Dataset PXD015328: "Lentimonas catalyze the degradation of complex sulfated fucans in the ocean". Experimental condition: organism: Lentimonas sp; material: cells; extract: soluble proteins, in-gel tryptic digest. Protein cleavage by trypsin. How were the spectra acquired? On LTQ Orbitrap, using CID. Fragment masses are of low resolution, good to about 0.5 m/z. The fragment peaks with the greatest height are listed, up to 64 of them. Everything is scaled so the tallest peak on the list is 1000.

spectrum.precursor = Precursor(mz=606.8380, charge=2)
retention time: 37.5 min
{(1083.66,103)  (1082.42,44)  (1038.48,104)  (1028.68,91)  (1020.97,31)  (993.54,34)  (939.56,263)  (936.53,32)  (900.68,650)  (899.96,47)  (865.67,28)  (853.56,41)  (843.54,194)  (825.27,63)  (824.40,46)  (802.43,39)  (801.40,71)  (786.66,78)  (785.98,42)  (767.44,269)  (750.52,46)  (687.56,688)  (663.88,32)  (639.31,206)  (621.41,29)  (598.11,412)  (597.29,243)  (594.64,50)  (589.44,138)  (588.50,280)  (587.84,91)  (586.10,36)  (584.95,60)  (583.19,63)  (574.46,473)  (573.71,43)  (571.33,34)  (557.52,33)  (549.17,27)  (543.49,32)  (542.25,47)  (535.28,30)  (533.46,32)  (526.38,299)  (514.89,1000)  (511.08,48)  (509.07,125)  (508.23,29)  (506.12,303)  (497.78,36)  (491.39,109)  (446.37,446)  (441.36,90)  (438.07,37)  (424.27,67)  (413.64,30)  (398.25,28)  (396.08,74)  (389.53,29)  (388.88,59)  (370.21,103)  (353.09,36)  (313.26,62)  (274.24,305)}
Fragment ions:
m/z 274.24: y2+
m/z 446.37: y4+
m/z 574.46: y5+
m/z 687.56: y6+
m/z 786.66: y7+
m/z 843.54: y8+
m/z 900.68: y9+
m/z 1028.68: y10+
m/z 514.89: y10++
m/z 313.26: b3+
m/z 370.21: b4+
m/z 526.38: b6+
m/z 639.31: b7+
m/z 767.44: b8+
m/z 824.40: b9+
m/z 939.56: b10+
m/z 1038.48: b11+
m/z 508.23: b6-H2O+
m/z 621.41: b7-H2O+
m/z 750.52: b8-NH3+
m/z 598.11: precursor-H2O++
Best match: AIQGGVLQGDVR
Estimated confidence: firm
Precursor mass error: -0.6 ppm
Neutral mass: 1211.661 Da
Residues the ladder does not order: A1-I2